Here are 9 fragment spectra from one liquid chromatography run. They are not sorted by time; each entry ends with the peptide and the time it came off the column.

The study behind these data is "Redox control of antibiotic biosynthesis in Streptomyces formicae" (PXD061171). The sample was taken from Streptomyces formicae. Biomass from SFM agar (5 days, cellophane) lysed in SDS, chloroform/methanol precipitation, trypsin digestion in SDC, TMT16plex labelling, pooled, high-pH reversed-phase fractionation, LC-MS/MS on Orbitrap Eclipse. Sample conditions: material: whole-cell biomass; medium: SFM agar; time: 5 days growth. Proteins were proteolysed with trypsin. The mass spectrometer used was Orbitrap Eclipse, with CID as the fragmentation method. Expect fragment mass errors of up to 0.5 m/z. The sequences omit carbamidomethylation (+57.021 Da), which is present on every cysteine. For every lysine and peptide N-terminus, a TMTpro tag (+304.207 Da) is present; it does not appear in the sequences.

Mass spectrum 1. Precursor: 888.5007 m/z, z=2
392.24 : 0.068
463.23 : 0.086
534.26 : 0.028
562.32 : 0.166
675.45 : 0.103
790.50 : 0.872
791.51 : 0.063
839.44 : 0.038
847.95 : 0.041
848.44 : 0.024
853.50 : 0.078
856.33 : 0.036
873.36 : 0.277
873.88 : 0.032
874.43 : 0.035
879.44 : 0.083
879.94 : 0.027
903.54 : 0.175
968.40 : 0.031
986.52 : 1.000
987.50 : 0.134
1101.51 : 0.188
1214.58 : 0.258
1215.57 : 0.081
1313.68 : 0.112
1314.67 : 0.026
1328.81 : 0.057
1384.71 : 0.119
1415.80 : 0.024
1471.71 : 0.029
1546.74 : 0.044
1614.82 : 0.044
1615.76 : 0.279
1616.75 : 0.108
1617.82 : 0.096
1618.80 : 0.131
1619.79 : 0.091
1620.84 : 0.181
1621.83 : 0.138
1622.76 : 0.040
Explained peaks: 873.36 is y7, 986.52 is y8 +L, 1101.51 is y9 +D, 1214.58 is y10 +L, 1313.68 is y11 +V, 1384.71 is y12 +A, 392.24 is b1 +S, 463.23 is b2 +A, 562.32 is b3 +V, 675.45 is b4 +L, 790.50 is b5 +D, 903.54 is b6 +L, 1328.81 is b10, 1415.80 is b11 +S, 856.33 is y7-NH3, 968.40 is y8-H2O, 534.26 is a3, 879.44 is precursor-H2O++, 791.51 is b5 isotope, 987.50 is y8 isotope, 1314.67 is y11 isotope
Interpretation: SAVLDLPSQLSWR
Confidence: 0.99
Alternatives: none
Retention time: 89.5 min

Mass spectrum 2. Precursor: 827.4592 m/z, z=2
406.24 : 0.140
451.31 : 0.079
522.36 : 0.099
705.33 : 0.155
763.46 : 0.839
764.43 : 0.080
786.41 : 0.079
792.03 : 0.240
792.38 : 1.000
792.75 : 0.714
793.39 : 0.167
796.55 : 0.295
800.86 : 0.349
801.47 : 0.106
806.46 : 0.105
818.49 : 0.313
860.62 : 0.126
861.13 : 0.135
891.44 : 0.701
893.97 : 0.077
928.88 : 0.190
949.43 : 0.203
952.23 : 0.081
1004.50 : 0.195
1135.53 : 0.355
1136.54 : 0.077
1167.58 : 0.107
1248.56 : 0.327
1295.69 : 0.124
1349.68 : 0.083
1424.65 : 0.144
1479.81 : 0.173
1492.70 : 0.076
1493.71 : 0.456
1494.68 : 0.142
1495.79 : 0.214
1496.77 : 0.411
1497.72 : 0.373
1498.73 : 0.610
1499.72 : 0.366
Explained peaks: 763.46 is y6, 949.43 is y8 +AD, 1135.53 is y10 +GE, 1248.56 is y11 +L, 406.24 is b1 +T, 705.33 is b4 +LGE, 891.44 is b6 +AD, 1004.50 is b7 +L, 1167.58 is b8 +Y, 1295.69 is b9 +Q, 1479.81 is b11 +LA, 818.49 is precursor-H2O++, 764.43 is y6 isotope, 1136.54 is y10 isotope
Interpretation: TLGEADLYQLAR
Confidence: 0.99
Alternatives: none
Retention time: 76.8 min

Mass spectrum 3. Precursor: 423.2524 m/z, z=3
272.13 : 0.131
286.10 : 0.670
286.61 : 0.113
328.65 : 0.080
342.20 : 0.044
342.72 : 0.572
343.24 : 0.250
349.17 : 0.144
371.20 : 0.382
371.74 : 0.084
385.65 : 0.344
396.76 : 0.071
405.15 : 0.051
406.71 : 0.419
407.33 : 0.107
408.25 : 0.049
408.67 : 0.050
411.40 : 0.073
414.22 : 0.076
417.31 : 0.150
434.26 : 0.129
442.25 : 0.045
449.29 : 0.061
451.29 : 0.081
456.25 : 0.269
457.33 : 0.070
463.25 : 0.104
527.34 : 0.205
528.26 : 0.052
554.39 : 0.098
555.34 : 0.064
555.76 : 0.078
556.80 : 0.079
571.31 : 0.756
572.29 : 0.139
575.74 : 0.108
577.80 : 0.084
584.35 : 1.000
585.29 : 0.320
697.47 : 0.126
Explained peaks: 272.13 is y2 +PR, 343.24 is y3 +A, 456.25 is y4 +I, 527.34 is y5 +A, 584.35 is y6 +G, 697.47 is y7 +L, 349.17 is y7++, 434.26 is b1 +E, 571.31 is b2 +H, 286.10 is b2++, 342.72 is b3++ +L, 371.20 is b4++ +G, 406.71 is b5++ +A, 463.25 is b6++ +I, 417.31 is precursor-H2O+++, 457.33 is y4 isotope, 528.26 is y5 isotope, 572.29 is b2 isotope, 585.29 is y6 isotope
Interpretation: EHLGAIAPR
Confidence: 0.99
Alternatives: none
Retention time: 47.5 min

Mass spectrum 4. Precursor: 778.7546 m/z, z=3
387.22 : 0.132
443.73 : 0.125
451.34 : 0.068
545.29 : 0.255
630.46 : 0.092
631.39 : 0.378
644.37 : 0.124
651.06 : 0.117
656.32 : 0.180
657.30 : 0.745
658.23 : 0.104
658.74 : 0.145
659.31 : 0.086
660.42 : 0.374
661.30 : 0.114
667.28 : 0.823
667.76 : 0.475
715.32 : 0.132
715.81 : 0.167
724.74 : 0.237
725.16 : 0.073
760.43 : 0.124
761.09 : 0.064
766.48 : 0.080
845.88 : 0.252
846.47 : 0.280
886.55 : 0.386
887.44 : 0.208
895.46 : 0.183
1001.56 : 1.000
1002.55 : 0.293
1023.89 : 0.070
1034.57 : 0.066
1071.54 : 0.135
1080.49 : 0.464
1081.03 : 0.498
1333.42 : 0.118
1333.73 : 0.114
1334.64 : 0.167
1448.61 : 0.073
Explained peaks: 545.29 is y4, 644.37 is y5 +V, 887.44 is y7 +NE, 1034.57 is y8 +F, 1333.73 is y11 +PDS, 667.28 is y11++, 1448.61 is y12 +D, 725.16 is y12++, 660.42 is b3 +IEL, 886.55 is b5 +LL, 1001.56 is b6 +D, 651.06 is b9++ +PDS, 845.88 is b12++ +FNE, 895.46 is b13++ +V, 1023.89 is b15++ +EQ, 1081.03 is b16++ +L, 1071.54 is b16-H2O++, 387.22 is y6++ or b4++, 661.30 is b3 isotope, 1002.55 is b6 isotope
Interpretation: IELLLDPDSFNEVEQLR
Confidence: 0.99
Alternatives: none
Retention time: 104.3 min

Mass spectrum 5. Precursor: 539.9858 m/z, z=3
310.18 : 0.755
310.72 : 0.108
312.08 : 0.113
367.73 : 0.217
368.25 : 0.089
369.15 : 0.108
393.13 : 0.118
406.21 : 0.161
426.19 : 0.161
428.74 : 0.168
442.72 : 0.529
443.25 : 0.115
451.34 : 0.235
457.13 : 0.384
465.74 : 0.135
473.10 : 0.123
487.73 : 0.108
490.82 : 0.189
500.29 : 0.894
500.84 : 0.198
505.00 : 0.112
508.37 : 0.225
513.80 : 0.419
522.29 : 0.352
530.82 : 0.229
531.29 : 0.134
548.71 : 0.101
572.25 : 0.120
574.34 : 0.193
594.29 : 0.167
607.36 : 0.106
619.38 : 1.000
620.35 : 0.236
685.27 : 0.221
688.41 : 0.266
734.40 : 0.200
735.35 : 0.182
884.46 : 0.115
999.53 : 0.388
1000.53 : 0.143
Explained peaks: 451.34 is y1 +K, 522.29 is y2 +A, 619.38 is y3 +P, 310.18 is y3++, 734.40 is y4 +D, 367.73 is y4++, 465.74 is y6++ +PV, 406.21 is b1 +T, 574.34 is b3 +PA, 688.41 is b5 +GG, 393.13 is b6++ +P, 884.46 is b7 +V, 442.72 is b7++, 999.53 is b8 +D, 500.29 is b8++, 548.71 is b9++ +P, 513.80 is y8-H2O++, 620.35 is y3 isotope, 1000.53 is b8 isotope
Interpretation: TPAGGPVDPAK
Confidence: 0.99
Alternatives: none
Retention time: 52.5 min

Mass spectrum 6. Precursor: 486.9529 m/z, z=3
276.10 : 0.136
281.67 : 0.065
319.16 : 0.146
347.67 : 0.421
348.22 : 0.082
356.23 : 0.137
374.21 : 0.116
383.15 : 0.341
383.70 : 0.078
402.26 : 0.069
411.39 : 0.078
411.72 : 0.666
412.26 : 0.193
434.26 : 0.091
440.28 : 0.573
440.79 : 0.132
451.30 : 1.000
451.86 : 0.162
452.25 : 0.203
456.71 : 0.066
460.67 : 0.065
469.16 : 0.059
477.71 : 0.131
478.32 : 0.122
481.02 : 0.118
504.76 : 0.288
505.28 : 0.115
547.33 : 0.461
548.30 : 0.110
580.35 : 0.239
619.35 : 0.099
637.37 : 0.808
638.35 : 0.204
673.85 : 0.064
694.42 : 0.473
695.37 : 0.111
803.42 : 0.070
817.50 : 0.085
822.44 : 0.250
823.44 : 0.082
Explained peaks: 451.30 is y1 +K, 580.35 is y2 +E, 637.37 is y3 +G, 319.16 is y3++, 383.15 is y4++ +Q, 456.71 is y5++ +F, 434.26 is b1 +E, 547.33 is b2 +I, 694.42 is b3 +F, 347.67 is b3++, 822.44 is b4 +Q, 411.72 is b4++, 440.28 is b5++ +G, 619.35 is y3-H2O, 374.21 is y4-H2O++, 481.02 is precursor-H2O+++, 548.30 is b2 isotope, 638.35 is y3 isotope, 695.37 is b3 isotope, 823.44 is b4 isotope
Interpretation: EIFQGEK
Confidence: 0.99
Alternatives: none
Retention time: 63.5 min

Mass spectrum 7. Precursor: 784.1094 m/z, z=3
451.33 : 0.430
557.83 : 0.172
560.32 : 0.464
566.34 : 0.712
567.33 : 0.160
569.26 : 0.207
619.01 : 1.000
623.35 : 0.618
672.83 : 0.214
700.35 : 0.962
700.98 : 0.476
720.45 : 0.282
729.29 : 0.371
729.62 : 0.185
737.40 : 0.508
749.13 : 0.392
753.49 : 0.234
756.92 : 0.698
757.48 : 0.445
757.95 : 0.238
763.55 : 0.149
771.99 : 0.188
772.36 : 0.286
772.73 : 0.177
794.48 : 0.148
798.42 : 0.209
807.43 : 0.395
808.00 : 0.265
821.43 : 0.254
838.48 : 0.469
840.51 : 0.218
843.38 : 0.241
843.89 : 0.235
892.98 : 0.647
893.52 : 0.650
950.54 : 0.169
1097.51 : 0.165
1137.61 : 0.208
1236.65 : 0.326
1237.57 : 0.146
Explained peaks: 451.33 is y1 +K, 566.34 is y2 +D, 623.35 is y3 +G, 737.40 is y4 +N, 838.48 is y5 +T, 557.83 is y7++ +YL, 753.49 is b4, 840.51 is b5 +S, 1137.61 is b8 +PTV, 569.26 is b8++, 1236.65 is b9 +V, 619.01 is b9++, 700.35 is b10++ +Y, 756.92 is b11++ +L, 807.43 is b12++ +T, 950.54 is b15++ +NGD, 720.45 is y4-NH3, 821.43 is y5-NH3, 1097.51 is y7-NH3, 560.32 is b8-H2O++, 798.42 is b12-H2O++, 892.98 is b14++ or y14++, 1237.57 is b9 isotope
Interpretation: VYSVSPTVVYLTNGDK
Confidence: 0.99
Alternatives: none
Retention time: 83.3 min

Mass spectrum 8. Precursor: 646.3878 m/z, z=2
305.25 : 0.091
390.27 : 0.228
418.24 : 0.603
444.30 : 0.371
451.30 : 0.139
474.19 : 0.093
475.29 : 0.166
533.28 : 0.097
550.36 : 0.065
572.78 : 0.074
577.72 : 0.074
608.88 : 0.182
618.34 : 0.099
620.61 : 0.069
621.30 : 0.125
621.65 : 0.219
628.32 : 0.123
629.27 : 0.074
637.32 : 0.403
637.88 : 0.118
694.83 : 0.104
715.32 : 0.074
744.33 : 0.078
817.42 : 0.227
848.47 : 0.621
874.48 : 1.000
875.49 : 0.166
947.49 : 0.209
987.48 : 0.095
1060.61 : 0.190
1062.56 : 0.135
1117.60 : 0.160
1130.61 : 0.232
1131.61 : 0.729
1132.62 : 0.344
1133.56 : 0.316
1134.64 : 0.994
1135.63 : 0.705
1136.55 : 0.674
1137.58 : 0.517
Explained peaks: 444.30 is y4, 817.42 is y7 +PFE, 874.48 is y8 +G, 418.24 is b1 +I, 475.29 is b2 +G, 848.47 is b5 +PFE, 947.49 is b6 +V, 1060.61 is b7 +L, 1117.60 is b8 +G, 390.27 is a1, 637.32 is precursor-H2O++, 875.49 is y8 isotope
Interpretation: IGPFEVLGR
Confidence: 0.99
Alternatives: none
Retention time: 86.6 min

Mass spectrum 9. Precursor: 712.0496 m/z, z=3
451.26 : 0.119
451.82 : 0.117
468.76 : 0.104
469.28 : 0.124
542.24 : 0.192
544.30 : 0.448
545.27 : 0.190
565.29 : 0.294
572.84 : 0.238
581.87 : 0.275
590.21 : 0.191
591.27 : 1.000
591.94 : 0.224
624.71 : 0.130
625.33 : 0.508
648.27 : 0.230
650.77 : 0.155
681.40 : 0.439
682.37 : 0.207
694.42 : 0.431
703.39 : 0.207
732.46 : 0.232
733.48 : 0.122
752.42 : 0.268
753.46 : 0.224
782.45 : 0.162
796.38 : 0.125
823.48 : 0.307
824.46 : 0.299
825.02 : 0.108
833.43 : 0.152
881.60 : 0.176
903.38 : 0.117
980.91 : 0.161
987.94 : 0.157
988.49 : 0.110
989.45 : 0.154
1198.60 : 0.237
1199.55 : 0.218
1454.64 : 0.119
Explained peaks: 544.30 is y5, 681.40 is y6 +H, 752.42 is y7 +A, 468.76 is y9++ +IA, 732.46 is b4, 833.43 is b5 +T, 1198.60 is b8 +SYD, 796.38 is b12++, 980.91 is b16++, 591.27 is b8-H2O++, 823.48 is y8 or y15++, 545.27 is y5 isotope, 682.37 is y6 isotope, 733.48 is b4 isotope, 1199.55 is b8 isotope
Interpretation: LAGWTSYDIAAHGLAQR
Confidence: 0.99
Alternatives: none
Retention time: 79.1 min